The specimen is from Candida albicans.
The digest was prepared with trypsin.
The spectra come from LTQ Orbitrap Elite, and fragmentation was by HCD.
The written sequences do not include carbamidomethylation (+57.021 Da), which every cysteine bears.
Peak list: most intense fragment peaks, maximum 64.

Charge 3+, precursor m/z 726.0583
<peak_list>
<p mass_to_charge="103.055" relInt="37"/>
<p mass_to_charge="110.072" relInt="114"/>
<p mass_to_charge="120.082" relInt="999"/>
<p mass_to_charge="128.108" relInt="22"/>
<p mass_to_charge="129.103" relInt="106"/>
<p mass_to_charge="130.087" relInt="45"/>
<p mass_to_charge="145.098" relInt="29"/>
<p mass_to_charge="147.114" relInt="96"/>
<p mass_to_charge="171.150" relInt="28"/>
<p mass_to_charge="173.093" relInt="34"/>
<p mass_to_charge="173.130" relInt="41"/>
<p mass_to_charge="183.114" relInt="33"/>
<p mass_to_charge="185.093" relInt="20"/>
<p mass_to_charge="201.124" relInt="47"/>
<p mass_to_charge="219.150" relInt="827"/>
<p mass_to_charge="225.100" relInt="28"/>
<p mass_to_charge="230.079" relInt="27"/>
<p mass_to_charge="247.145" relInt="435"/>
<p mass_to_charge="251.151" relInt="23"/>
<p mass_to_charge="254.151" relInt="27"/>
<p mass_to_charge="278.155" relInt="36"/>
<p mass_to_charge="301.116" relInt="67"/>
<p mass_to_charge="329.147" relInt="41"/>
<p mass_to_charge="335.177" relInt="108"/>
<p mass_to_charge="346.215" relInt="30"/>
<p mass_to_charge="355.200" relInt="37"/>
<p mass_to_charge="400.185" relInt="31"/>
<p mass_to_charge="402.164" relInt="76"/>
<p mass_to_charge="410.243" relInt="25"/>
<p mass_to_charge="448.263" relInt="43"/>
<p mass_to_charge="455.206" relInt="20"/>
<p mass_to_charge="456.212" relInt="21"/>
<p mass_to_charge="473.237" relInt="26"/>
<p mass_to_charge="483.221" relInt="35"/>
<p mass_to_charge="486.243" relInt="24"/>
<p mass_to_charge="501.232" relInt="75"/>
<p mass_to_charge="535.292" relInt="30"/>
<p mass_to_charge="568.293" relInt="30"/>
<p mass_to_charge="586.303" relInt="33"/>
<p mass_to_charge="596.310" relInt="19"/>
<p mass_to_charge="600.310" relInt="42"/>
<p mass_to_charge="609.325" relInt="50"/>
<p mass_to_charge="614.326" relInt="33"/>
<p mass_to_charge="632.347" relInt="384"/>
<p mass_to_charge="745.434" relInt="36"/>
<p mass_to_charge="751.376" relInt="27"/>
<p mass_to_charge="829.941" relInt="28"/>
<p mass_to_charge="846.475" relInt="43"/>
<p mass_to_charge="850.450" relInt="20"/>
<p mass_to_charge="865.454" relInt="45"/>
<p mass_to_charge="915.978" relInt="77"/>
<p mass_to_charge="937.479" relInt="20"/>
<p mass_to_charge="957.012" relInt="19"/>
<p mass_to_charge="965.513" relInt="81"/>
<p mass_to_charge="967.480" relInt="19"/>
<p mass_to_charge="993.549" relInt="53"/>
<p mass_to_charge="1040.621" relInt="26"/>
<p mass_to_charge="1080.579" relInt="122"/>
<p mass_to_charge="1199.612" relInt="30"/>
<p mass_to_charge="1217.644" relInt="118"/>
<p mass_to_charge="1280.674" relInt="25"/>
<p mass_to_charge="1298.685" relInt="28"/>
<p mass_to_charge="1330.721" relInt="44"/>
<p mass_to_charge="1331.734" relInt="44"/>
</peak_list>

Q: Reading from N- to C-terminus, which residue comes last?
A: Lysine, symbol K.

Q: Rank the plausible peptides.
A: FVVTANDVIHSFTIPSLGMK, near certain

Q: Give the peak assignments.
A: 110.072 is immonium H | 120.082 is immonium F | 129.103 is y1-H2O | 130.087 is y1-NH3 | 145.098 is int TA-CO | 147.114 is y1 | 173.093 is int TA | 173.130 is int VT-CO | 183.114 is int VT-H2O | 185.093 is int PS | 201.124 is int VT | 219.150 is a2 | 225.100 is int HS | 230.079 is int ND | 247.145 is b2 | 251.151 is int IH | 278.155 is y2 | 301.116 is int AND | 329.147 is int NDV | 335.177 is y3 | 346.215 is b3 | 355.200 is int PSLG | 400.185 is int ANDV | 402.164 is int TAND | 448.263 is y4 | 486.243 is int PSLGM | 535.292 is y5 | 600.310 is y11-H2O²⁺ | 609.325 is y11²⁺ | 614.326 is b6-H2O | 632.347 is b6 | 745.434 is y7 | 829.941 is y15²⁺ | 846.475 is y8 | 865.454 is y16²⁺ | 915.978 is y17²⁺ | 957.012 is y18-NH3²⁺ | 965.513 is y18²⁺ | 993.549 is y9 | 1080.579 is y10 | 1217.644 is y11 | 1330.721 is y12 | 1331.734 is y12 M+1